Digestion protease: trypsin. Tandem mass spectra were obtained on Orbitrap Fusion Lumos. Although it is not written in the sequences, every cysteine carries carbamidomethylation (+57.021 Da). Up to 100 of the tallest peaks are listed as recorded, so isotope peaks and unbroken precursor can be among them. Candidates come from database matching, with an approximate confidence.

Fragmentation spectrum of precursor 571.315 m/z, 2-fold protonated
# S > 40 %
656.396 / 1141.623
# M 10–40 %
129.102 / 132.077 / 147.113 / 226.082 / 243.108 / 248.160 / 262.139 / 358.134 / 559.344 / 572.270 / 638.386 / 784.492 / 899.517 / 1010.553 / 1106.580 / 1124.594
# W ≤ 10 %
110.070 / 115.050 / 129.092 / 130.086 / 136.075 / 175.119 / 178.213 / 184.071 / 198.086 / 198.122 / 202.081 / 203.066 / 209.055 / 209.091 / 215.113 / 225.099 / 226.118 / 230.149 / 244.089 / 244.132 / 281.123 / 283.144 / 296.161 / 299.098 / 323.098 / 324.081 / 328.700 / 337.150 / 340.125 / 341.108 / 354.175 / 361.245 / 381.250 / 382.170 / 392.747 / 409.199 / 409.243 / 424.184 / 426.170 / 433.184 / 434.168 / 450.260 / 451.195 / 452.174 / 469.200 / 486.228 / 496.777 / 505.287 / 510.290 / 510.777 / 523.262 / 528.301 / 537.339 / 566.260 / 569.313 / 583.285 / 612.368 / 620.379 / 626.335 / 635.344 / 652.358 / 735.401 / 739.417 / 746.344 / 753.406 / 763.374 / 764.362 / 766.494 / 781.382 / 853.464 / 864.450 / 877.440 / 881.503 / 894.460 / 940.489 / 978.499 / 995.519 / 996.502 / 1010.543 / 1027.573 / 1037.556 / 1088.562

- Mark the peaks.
  y1 +K 147.11, y2 +T 248.16, y3 +L 361.25, y5 +PT 559.34, y6 +P 656.40, y6^2+ 328.70, y7 +K 784.49, y7^2+ 392.75, y8 +D 899.52, y8^2+ 450.26, y9 +Q 1027.57, b2 +NQ 243.11, b3 +D 358.13, b4 +K 486.23, b5 +P 583.29, b7 +PT 781.38, b8 +L 894.46, b9 +T 995.52, y1-H2O 129.10, y1-NH3 130.09, y2-H2O 230.15, y6-H2O 638.39, y8-H2O 881.50, y9-NH3 1010.55, y9-H2O^2+ 505.29, b2-H2O 225.10, b2-NH3 226.08, b3-H2O 340.13, b3-NH3 341.11, b4-NH3 469.20, b5-NH3 566.26, b5-H2O^2+ 283.14, b7-H2O 763.37, b7-NH3 764.36, b8-NH3 877.44, b9-NH3 978.50, a2 215.11, precursor 1141.62, int PPT 296.16, int PPTL 409.24, int PPTLT 510.29

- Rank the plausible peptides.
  {"NQDKPPTLTK": 0.99}

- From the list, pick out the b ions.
  b2, b3, b4, b5, b7, b8 and b9.

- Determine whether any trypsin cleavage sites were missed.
  Zero missed sites.

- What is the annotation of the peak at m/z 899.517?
  The ion y8 gives the peak at m/z 899.517; it corresponds to the last 8 residues (DKPPTLTK), charge 1+.

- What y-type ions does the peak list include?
  y1, y2, y3, y5, y6, y7, y8 and y9.